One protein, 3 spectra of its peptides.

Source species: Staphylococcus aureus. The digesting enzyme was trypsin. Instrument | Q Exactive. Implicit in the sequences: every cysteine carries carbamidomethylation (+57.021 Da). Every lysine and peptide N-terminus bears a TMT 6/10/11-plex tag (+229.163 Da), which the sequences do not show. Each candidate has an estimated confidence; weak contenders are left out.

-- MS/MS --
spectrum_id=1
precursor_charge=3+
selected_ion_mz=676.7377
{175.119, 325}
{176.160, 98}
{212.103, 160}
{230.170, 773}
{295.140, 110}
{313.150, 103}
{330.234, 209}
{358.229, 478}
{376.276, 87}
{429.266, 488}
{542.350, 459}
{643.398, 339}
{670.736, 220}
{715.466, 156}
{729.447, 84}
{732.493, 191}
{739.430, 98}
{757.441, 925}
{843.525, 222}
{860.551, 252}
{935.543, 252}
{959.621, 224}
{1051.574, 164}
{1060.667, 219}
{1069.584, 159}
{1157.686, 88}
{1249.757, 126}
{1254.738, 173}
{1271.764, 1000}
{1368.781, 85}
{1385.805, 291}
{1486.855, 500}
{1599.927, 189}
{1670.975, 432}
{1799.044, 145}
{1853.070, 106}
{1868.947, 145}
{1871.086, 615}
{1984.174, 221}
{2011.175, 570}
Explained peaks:
175.119: y1
212.103: int. NP
230.170: cleaved tag
295.140: int. TNP-H2O
313.150: int. TNP
330.234: a1
358.229: b1
429.266: b2
542.350: b3
643.398: b4
670.736: prec-H2O^3
715.466: y4-NH3
729.447: a5
732.493: y4
739.430: b5-H2O
757.441: b5
843.525: y5-NH3
860.551: y5
959.621: y6
1051.574: b8-H2O
1060.667: y7
1069.584: b8
1157.686: y8-NH3
1254.738: y9-NH3
1271.764: y9
1368.781: y10-NH3
1385.805: y10
1486.855: y11
1599.927: y12
1670.975: y13
Leading candidate: QAITNPNTVQSIKR, probability 99%

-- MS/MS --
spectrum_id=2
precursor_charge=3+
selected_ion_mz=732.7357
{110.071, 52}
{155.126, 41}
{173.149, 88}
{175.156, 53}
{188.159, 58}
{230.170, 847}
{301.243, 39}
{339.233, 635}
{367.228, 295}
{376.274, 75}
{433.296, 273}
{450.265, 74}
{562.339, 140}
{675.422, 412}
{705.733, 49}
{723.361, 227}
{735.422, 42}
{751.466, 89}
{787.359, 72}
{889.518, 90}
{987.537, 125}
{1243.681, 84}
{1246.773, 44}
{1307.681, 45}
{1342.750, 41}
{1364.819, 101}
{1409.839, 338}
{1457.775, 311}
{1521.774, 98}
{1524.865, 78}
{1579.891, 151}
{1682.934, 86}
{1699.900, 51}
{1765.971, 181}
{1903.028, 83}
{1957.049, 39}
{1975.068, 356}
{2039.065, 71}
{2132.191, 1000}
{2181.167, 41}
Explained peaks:
110.071: imm. H
230.170: cleaved tag
339.233: a1
367.228: b1
376.274: y1
433.296: y2
450.265: b2-CH4SO
562.339: y3
675.422: y4
723.361: b5-CH4SO
735.422: int. DYKV
787.359: b5
889.518: y6
1243.681: b7-CH4SO
1246.773: y7
1307.681: b7
1342.750: b8-CH4SO
1409.839: y8
1457.775: b9-CH4SO
1521.774: b9
1524.865: y9
1682.934: y11
1699.900: b11-CH4SO
1765.971: y12-CH4SO
Leading candidate: HM(ox)GTDYKVDIEGK, probability 99%

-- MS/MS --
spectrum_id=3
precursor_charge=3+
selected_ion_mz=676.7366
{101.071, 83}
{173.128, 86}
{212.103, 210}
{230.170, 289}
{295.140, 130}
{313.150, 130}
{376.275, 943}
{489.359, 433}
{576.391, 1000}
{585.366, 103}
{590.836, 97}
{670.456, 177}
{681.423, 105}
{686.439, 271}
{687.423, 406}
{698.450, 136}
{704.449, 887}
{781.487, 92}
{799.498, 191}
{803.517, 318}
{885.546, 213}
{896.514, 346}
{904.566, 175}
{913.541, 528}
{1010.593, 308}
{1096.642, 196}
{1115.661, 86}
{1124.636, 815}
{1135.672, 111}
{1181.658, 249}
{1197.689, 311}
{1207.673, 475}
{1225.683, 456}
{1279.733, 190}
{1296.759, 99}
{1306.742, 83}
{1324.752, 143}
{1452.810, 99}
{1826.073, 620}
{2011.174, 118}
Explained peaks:
101.071: imm. Q
212.103: int. NP
230.170: cleaved tag
295.140: int. TNP-H2O
313.150: int. TNP
376.275: y1
489.359: y2
576.391: y3
585.366: b3
670.456: a4
681.423: b4-NH3
686.439: y4-H2O
687.423: y4-NH3
698.450: b4
704.449: y4
781.487: b5-H2O
799.498: b5
803.517: y5
885.546: a6
896.514: b6-NH3
904.566: y6
913.541: b6
1010.593: b7
1096.642: a8
1115.661: y8
1124.636: b8
1197.689: a9
1207.673: b9-H2O
1225.683: b9
1296.759: a10
1306.742: b10-H2O
1324.752: b10
1452.810: b11
Leading candidate: RQAITNPNTVQSIK, probability 99%

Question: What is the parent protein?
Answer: Chaperone protein DnaK (dnaK, P45554).

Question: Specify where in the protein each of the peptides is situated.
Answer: RQAITNPNTVQSIK (55-68), QAITNPNTVQSIKR (56-69), HMGTDYKVDIEGK (70-82).

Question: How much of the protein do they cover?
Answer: Covered: 28 of 610 residues = 5%.